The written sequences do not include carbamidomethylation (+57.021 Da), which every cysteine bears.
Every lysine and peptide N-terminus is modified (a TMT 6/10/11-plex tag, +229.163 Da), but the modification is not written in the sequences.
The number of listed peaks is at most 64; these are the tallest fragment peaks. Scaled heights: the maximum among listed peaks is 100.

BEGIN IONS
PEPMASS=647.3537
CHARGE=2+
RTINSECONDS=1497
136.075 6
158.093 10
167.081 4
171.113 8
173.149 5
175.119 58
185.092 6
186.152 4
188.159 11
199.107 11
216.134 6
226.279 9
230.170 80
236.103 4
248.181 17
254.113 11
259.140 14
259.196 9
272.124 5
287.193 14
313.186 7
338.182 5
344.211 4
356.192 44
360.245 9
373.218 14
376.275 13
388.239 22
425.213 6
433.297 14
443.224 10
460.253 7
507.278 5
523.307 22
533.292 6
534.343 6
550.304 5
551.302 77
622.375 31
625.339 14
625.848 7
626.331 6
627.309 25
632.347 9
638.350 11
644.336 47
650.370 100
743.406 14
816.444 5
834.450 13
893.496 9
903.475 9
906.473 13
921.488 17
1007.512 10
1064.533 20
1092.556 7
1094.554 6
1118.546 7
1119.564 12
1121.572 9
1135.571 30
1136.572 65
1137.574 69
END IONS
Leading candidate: GTYVPSSPTR
Conf.: 0.99
Modifications: only the fixed ones
Monoisotopic mass: 1292.6928 Da
Mass error: +0.1 ppm
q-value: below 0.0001
Source protein: WD repeat domain phosphoinositide-interacting protein 2 (WIPI2, Q9Y4P8)
Protein positions: 407-416
Protein's organism: Homo sapiens
Stretches of unproven order: P5-S6, P8-T9
Peak assignments: b4 = 650.370 | cleaved tag = 230.170 | b3 = 551.302 | y1 = 175.119 | y6 = 644.336 | y3-NH3 = 356.192 | a4 = 622.375 | y6-NH3 = 627.309 | a3 = 523.307 | b2 = 388.239 | b7 = 921.488 | y3 = 373.218 | y7 = 743.406 | b1 = 287.193 | y2-NH3 = 259.140 | b6 = 834.450 | y8 = 906.473 | internal-PSS-H2O = 254.113 | prec-H2O++ = 638.350 | internal-PT = 199.107 | y4-NH3 = 443.224 | y1-NH3 = 158.093 | y9 = 1007.512 | a2 = 360.245 | a7 = 893.496 | b7-H2O = 903.475 | a1 = 259.196 | internal-PT-CO = 171.113 | y4 = 460.253 | internal-PS = 185.092 | Imm-Y = 136.075 | y6-H2O = 626.331 | b3-H2O = 533.292 | b6-H2O = 816.444 | internal-PSS = 272.124 | internal-PS-H2O = 167.081

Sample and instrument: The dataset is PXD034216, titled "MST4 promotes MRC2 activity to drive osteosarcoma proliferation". The sample originates from Homo sapiens. Sample details: strain: SaOS-2; material: osteosarcoma cells; tmt mix: MST4 overexpression and empty vector control, three replicates each. enzyme=trypsin. Fragmentation by HCD; spectra measured on Orbitrap Fusion.